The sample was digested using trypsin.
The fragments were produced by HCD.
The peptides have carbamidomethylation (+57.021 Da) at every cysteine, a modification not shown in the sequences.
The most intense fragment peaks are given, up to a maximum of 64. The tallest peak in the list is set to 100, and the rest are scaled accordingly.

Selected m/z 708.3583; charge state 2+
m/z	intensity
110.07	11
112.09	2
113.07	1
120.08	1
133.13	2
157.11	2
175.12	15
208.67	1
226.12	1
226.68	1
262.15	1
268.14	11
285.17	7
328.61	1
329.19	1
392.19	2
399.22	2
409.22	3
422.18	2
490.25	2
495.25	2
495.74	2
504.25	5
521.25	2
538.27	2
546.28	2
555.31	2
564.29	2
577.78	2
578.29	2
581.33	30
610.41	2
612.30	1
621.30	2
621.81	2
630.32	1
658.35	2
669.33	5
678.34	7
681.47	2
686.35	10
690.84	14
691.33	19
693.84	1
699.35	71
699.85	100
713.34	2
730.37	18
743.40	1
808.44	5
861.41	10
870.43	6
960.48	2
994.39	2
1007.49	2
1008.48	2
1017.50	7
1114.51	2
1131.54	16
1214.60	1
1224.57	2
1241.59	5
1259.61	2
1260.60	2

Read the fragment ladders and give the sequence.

Precursor m/z 708.3583, charge 2+, neutral mass 1414.702 Da.

From a start of water plus a proton (19.018), the y ions read from the C-terminal end:
y1 175.12: +156.10 = R
y2 262.15: +87.03 = S
y3 409.22: +147.07 = F
y4 546.28: +137.06 = H
y6 730.37: +184.09 = possibly P + S
y7 861.41: +131.04 = M
y8 960.48: +99.07 = V
y9 1017.50: +57.02 = G
y10 1131.54: +114.04 = N
MH+ minus the last y ion: 284.17 = possibly Q + R

b ladder, read from the N-terminal end, beginning with a proton (1.007):
b2 285.17: +284.16 = possibly Q + R
b3 399.22: +114.05 = N
b? 555.31: +156.09 = possibly R, or G + V
b? 686.35: +131.04 = M
b? 870.43: +184.08 = possibly P + S
b? 1007.49: +137.06 = H
b? 1241.59: +234.10 = possibly A + Y, or F + S, or H + P
End of the b ladder to MH+ - H2O: 156.11 = R

These singly charged ions give only part of the sequence: {284.16}NGVM{184.08}HFSR.

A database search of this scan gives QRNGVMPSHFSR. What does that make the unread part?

QR weighs 284.160, for the gap of 284.16.
PS weighs 184.085, for the gap of 184.08.
Total: 1414.689 Da calculated, 1414.702 Da from the precursor.

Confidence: 0.99
Peak identities: {"110.07": "imm. H", "112.09": "imm. R-NH3", "120.08": "imm. F", "157.11": "y1-H2O", "175.12": "y1", "262.15": "y2", "268.14": "b2-NH3", "285.17": "b2", "392.19": "y3-NH3", "399.22": "b3", "409.22": "y3", "495.25": "b9-H2O++", "495.74": "b9-NH3++", "504.25": "b9++", "538.27": "b5-NH3", "546.28": "y4", "555.31": "b5", "577.78": "b10++", "612.30": "b11-H2O++", "621.30": "b11++", "658.35": "a6", "669.33": "b6-NH3", "686.35": "b6", "699.35": "precursor-H2O++", "699.85": "precursor-NH3++", "713.34": "y6-NH3", "730.37": "y6", "861.41": "y7", "870.43": "b8", "960.48": "y8", "1007.49": "b9", "1017.50": "y9", "1114.51": "y10-NH3", "1131.54": "y10", "1224.57": "b11-NH3", "1241.59": "b11"}